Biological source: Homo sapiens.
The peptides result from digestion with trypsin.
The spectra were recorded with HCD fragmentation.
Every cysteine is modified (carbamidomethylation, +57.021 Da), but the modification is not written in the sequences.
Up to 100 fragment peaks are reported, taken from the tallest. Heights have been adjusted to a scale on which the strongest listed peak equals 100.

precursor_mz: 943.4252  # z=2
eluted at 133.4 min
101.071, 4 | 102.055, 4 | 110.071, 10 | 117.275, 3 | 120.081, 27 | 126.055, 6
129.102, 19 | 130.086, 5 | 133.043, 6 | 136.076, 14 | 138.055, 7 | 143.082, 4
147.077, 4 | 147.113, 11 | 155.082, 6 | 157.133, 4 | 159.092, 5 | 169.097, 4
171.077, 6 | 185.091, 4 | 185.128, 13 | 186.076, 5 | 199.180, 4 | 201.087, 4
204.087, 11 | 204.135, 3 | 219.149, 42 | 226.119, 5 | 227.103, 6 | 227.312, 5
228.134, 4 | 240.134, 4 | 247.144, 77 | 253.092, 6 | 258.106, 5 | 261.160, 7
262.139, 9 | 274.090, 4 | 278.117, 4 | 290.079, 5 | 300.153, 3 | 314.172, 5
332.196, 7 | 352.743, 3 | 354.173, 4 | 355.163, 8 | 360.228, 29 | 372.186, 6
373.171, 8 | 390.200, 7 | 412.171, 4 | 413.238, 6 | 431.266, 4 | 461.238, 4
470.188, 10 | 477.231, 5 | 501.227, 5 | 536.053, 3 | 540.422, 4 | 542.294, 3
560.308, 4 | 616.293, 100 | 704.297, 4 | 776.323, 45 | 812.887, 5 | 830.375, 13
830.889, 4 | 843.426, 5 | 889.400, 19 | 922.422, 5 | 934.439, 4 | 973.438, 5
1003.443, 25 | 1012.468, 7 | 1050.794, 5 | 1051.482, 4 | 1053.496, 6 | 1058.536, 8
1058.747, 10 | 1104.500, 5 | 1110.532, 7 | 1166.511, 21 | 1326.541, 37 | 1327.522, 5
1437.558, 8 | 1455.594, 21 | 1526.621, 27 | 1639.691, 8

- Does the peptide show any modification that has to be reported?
  No reportable modification.

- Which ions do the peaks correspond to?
  101.071: immonium Q; 102.055: immonium E; 120.081: immonium F; 129.102: y1-18; 130.086: y1-17; 133.043: immonium C(cam); 136.076: immonium Y; 147.113: y1; 157.133: internal LA-28; 185.128: internal LA; 201.087: internal AE; 219.149: a2; 227.103: internal PE; 228.134: internal NL; 247.144: b2; 258.106: internal EQ; 261.160: internal FL; 262.139: y2; 290.079: internal EC; 314.172: internal LAE; 332.196: internal FLA; 355.163: internal PEQ; 360.228: b3; 372.186: y3-18; 373.171: y3-17; 390.200: y3; 431.266: b4; 461.238: internal FLAE; 470.188: internal PEQD; 501.227: y4-18; 542.294: b5-18; 560.308: b5; 616.293: y5; 776.323: y6; 889.400: y7; 1003.443: y8; 1110.532: b9; 1166.511: y9; 1326.541: y10; 1437.558: y11-18; 1455.594: y11; 1526.621: y12; 1639.691: y13

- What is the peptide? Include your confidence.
  1. VFLAECYNLCPEQDK (confident, 99%)

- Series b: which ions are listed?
  b2, b3, b4, b5 and b9.

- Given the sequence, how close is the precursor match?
  Against the calculated m/z of 943.4266, the error is -1.5 ppm.